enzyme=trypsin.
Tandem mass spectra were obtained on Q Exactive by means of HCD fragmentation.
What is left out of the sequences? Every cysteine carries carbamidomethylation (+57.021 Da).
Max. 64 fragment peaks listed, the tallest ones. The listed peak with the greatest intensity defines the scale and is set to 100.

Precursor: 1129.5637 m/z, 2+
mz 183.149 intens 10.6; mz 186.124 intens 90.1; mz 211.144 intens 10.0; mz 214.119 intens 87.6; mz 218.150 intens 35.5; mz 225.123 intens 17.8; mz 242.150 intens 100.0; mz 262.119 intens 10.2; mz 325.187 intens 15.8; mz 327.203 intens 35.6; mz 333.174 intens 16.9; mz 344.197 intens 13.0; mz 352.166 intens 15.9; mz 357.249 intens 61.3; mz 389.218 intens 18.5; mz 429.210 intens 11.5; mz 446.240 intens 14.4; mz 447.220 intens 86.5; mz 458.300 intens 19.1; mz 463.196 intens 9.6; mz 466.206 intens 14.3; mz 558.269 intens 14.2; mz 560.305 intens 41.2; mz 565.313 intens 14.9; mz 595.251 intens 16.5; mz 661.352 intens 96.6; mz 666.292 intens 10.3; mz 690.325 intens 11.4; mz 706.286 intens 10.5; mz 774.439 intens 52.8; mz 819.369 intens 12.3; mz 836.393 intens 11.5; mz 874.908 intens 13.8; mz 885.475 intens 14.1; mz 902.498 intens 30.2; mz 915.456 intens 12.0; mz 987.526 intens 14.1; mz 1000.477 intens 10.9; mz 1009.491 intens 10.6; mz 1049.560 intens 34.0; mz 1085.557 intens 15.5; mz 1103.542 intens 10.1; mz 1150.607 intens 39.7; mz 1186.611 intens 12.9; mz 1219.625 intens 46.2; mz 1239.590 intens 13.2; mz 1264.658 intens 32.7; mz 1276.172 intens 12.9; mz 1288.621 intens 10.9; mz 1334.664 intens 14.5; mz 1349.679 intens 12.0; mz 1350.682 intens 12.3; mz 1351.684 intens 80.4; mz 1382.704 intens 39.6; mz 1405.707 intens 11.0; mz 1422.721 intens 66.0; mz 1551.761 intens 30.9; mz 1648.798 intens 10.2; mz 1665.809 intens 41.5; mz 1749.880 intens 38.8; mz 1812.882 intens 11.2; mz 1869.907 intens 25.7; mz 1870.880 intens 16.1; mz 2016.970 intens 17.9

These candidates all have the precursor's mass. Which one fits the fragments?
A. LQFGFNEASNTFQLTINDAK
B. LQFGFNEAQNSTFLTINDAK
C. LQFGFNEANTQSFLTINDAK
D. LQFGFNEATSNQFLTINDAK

A, LQFGFNEASNTFQLTINDAK. Tally of matched b and y ions: 21 for A, 17 for B, 17 for C and 18 for D.

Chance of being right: 0.99
Fragment assignments: 218.15 (y2); 225.12 (b2-NH3); 242.15 (b2); 262.12 (int. FN); 333.17 (y3); 352.17 (int. FGF); 389.22 (b3); 429.21 (b4-NH3); 446.24 (b4); 447.22 (y4); 466.21 (int. FGFN); 560.31 (y5); 661.35 (y6); 690.33 (b6-NH3); 774.44 (y7); 819.37 (b7-NH3); 836.39 (b7); 885.48 (y8-NH3); 902.50 (y8); 1000.48 (y18-NH3++); 1049.56 (y9); 1150.61 (y10); 1264.66 (y11); 1334.66 (y12-NH3); 1351.68 (y12); 1405.71 (y13-NH3); 1422.72 (y13); 1551.76 (y14); 1648.80 (y15-NH3); 1665.81 (y15); 1812.88 (y16); 1869.91 (y17); 2016.97 (y18)